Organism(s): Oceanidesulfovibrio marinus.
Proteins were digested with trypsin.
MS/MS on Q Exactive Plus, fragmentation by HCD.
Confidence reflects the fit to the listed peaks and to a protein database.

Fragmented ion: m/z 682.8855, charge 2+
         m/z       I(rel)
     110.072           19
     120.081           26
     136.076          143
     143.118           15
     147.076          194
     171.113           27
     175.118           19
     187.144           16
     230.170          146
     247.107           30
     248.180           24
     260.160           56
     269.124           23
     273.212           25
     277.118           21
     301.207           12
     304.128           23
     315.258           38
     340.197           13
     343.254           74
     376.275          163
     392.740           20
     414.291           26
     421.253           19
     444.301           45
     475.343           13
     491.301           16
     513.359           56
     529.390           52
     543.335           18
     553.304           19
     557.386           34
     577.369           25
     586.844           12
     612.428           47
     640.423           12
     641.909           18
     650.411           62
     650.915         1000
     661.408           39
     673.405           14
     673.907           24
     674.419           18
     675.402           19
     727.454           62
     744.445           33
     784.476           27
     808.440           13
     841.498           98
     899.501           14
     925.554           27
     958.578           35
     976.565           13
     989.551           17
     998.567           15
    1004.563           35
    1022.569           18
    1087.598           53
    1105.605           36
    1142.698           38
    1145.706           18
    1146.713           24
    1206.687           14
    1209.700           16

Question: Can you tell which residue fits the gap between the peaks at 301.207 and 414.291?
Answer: Gap: 113.084 | Match: leucine or isoleucine (L/I) | Residue mass: 113.084

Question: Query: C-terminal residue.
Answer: Q = glutamine.

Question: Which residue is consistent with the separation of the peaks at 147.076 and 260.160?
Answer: Here the gap is 113.084, a match for leucine or isoleucine (L/I) with its residue mass of 113.084.

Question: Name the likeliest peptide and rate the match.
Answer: (+229.16)-ALVVDGGYTIQ (confidence 0.99)

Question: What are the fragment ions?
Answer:
mz,ion
147.076,y1
230.170,intact tag
136.076,imm(Y)
841.498,b7
727.454,b5
260.160,y2
513.359,b3
1087.598,b9-H2O
612.428,b4
1105.605,b9
1004.563,b8
784.476,b6
414.291,b2
273.212,a1
976.565,a8
301.207,b1

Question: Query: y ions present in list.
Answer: y1 and y2.

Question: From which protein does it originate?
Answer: SDR family oxidoreductase (E8L03_01945, A0ABX6NC63), residues 243 to 253; the same sequence is also encoded elsewhere (other genes: 1).

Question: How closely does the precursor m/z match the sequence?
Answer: A theoretical m/z of 682.8848 puts the error at +1.0 ppm.